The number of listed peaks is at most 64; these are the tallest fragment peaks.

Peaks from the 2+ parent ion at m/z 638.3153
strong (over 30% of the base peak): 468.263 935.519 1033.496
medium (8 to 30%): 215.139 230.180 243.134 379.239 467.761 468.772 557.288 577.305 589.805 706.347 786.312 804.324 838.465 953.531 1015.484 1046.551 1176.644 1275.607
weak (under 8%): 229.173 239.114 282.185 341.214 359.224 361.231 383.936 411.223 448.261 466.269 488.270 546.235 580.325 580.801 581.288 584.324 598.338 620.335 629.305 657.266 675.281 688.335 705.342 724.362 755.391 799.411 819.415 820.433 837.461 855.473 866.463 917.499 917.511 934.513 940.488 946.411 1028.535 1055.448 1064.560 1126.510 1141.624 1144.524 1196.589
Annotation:
282.185 y2 +TR[Label:13C(6)]
379.239 y3 +P
546.235 y4 +S[Phospho]
675.281 y5 +E
804.324 y6 +E
1033.496 y8 +PK[Label:2H(4)]
243.134 b2 +LE
361.231 y3-18
448.261 y4-98
577.305 y5-98
657.266 y5-18
706.347 y6-98
786.312 y6-18
838.465 y7-98
935.519 y8-98
1015.484 y8-18
468.263 y8-98(2+)
1064.560 y9-98
1144.524 y9-18
584.324 b5-17
799.411 b7-98
215.139 a2
629.305 parent-18(2+)
230.180 int PK[Label:2H(4)]
341.214 int EPK[Label:2H(4)]-18
359.224 int EPK[Label:2H(4)]
Leading candidate: LEPK[Label:2H(4)]EES[Phospho]PTR[Label:13C(6)] 99%
Mods: a SILAC label on K4, phosphorylation on S7 and a heavy SILAC label on R10 | Chemical formula: C44[13C]6H81[2H]4N14O22P | Theoretical neutral mass: 1274.6153 Da | Explained intensity: 71% | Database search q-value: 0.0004 | Protein match: NAD-dependent protein deacylase sirtuin-6 (SIRT6, Q8N6T7) | Organism: Homo sapiens | Order not shown by the fragments: L1-E2, P3-K4, T9-R10

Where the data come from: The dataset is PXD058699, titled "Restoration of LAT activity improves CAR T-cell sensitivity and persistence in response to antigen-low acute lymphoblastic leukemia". Material from Homo sapiens was analysed. The proteins had been digested by trypsin. Spectrometer: Q Exactive HF-X. Peaks come from MaxQuant's processed lists, in which most multiply charged fragments are given as 1+.